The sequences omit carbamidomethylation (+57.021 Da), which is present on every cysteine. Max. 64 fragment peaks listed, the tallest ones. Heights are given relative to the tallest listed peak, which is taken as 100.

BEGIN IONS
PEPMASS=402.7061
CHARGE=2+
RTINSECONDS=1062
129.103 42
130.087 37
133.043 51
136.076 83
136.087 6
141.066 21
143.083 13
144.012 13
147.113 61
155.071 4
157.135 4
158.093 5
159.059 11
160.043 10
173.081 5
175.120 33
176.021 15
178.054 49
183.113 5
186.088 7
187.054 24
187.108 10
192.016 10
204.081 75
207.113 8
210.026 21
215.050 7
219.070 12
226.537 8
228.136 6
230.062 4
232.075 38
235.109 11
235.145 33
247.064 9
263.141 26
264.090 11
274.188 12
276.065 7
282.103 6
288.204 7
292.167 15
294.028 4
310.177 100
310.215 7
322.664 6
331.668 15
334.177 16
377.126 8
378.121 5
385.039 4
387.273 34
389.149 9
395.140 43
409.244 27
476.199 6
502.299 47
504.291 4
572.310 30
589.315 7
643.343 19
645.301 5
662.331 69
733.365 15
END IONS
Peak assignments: 133.043 imm(C(cam)) | 143.083 b2 | 158.093 y1-NH3 | 175.120 y1 | 274.188 y2 | 322.664 y5-H2O^2 | 331.668 y5^2 | 387.273 y3 | 502.299 y4 | 645.301 y5-NH3 | 662.331 y5 | 733.365 y6
Assignment: AACDLVR
Confidence in the match: 99%
PTMs: only the fixed ones | Calculated mass: 803.3960 Da | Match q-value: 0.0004 | Protein's organism: Homo sapiens | Measured neutral mass: 803.398 Da | Order not shown by the fragments: none

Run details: Species of origin: Homo sapiens. The peptides result from digestion with trypsin. Acquired on Q Exactive HF with HCD.